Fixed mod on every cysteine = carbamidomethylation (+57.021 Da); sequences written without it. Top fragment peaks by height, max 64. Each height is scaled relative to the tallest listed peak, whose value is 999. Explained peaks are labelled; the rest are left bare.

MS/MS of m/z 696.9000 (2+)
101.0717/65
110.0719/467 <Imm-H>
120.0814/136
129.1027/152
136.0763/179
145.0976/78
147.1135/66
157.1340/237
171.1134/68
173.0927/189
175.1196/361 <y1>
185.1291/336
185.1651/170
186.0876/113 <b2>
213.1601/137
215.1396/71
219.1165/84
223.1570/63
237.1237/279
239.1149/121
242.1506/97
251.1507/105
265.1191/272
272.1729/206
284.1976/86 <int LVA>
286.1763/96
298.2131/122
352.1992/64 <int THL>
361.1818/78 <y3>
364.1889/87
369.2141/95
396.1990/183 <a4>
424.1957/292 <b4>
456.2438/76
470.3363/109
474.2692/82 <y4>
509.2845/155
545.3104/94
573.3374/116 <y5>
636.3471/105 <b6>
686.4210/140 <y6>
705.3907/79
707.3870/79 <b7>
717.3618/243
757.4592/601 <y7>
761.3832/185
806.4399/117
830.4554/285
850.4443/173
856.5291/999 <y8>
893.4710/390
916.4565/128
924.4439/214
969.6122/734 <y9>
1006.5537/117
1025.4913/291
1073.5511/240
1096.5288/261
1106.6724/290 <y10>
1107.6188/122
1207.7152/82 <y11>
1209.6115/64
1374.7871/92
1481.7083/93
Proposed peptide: ANTHLVALVIGER (very strong, 99%)
Monoisotopic mass: 1391.7885 Da
Share of listed intensity explained: 41%
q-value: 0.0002
Source protein: Oxygen-dependent choline dehydrogenase (betA3, A0ABY3ZDF7)
Position in protein: 498-510
Protein's organism: Streptomyces rimosus
Precursor neutral mass: 1391.785 Da

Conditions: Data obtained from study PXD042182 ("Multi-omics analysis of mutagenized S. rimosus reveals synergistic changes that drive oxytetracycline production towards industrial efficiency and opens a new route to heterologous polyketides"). Taxon: Streptomyces rimosus subsp. rimosus. Conditions of this sample: material: cells. Proteins were subjected to digestion with trypsin. The instrument used was Q Exactive HF. Fragments with a clear isotope pattern were recalculated as singly charged ions.